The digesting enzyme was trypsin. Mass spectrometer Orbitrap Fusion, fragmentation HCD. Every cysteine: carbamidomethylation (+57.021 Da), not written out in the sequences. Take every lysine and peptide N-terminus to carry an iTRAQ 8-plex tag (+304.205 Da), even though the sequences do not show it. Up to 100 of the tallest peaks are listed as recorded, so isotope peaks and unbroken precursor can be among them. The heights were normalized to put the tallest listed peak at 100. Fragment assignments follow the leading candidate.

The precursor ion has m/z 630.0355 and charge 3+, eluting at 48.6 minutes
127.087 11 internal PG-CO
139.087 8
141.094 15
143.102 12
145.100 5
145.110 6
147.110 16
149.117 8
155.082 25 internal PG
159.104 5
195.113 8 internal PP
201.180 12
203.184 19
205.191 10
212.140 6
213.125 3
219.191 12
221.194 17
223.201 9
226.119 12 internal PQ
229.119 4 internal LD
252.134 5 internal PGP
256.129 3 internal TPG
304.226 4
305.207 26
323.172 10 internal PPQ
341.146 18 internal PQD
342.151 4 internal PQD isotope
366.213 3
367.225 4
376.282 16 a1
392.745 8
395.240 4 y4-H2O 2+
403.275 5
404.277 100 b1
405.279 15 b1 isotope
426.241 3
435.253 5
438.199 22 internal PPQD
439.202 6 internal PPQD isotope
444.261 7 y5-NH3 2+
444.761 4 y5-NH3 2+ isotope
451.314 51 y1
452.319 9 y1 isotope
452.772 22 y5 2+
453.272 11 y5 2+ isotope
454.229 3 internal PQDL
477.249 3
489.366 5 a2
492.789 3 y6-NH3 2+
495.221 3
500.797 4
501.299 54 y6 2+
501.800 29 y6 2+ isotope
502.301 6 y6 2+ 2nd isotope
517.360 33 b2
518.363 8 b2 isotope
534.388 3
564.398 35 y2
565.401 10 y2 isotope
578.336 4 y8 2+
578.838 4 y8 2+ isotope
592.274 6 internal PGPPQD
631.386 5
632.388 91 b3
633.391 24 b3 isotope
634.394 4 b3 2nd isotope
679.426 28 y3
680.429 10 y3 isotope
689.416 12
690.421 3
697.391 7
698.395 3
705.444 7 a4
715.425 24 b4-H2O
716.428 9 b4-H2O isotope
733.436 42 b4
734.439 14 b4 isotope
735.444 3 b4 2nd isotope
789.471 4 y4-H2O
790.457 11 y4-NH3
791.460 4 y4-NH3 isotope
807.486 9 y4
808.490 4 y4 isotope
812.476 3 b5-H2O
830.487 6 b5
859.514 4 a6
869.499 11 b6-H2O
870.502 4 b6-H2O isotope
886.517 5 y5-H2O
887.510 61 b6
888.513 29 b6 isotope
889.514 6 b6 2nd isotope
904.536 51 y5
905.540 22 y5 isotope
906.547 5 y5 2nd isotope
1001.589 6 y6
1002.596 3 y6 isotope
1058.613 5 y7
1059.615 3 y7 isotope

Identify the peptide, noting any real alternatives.
VLDTPGPPQDLK
Estimated confidence: 0.99

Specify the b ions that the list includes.
b1, b2, b3, b4, b5 and b6.

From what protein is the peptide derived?
Titin (A0A480SN35), residues 16723 to 16734 (other genes whose proteins hold it: 19).

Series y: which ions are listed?
y1, y2, y3, y4, y5, y6, y7 and y8.

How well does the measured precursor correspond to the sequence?
The theoretical m/z is 630.0382, which gives an error of -4.2 ppm.